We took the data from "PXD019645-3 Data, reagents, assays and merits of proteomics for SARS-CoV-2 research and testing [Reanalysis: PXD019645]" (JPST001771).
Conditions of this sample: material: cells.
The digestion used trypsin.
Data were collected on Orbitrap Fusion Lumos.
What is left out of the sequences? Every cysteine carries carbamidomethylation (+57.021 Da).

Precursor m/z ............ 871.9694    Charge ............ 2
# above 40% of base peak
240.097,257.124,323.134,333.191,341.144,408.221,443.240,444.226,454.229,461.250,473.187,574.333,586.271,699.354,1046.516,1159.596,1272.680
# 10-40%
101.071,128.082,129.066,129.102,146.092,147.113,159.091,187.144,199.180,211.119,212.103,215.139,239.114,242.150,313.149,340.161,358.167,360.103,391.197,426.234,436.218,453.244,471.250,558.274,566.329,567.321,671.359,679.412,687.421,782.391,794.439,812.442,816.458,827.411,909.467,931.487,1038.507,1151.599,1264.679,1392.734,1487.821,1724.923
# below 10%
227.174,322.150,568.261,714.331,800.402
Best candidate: QQTIILDDELIQWK
Probability correct: 99%
Alternative assignments: -
Mods: none | Formula: C79H127N19O25 | Error: -0.5 ppm | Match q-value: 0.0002 | Measured neutral mass: 1741.924 Da
What each peak is: 147.113 y(1) | 333.191 y(2) | 461.250 y(3) | 574.333 y(4) | 687.421 y(5) | 816.458 y(6) | 931.487 y(7) | 1046.516 y(8) | 1159.596 y(9) | 1272.680 y(10) | 257.124 b(2) | 358.167 b(3) | 471.250 b(4) | 812.442 b(7) | 129.102 y(1)-H2O | 443.240 y(3)-H2O | 444.226 y(3)-NH3 | 239.114 b(2)-H2O | 240.097 b(2)-NH3 | 340.161 b(3)-H2O | 341.144 b(3)-NH3 | 453.244 b(4)-H2O | 454.229 b(4)-NH3 | 566.329 b(5)-H2O | 679.412 b(6)-H2O | 794.439 b(7)-H2O | 909.467 b(8)-H2O | 1038.507 b(9)-H2O | 1151.599 b(10)-H2O | 1264.679 b(11)-H2O | 1392.734 b(12)-H2O | 101.071 a(1) | 187.144 int(TI-CO) | 199.180 int(II-CO) | 215.139 int(TI) | 227.174 int(II) | 242.150 int(IQ) | 360.103 int(DDE) | 473.187 int(LDDE) | 159.091 Imm-W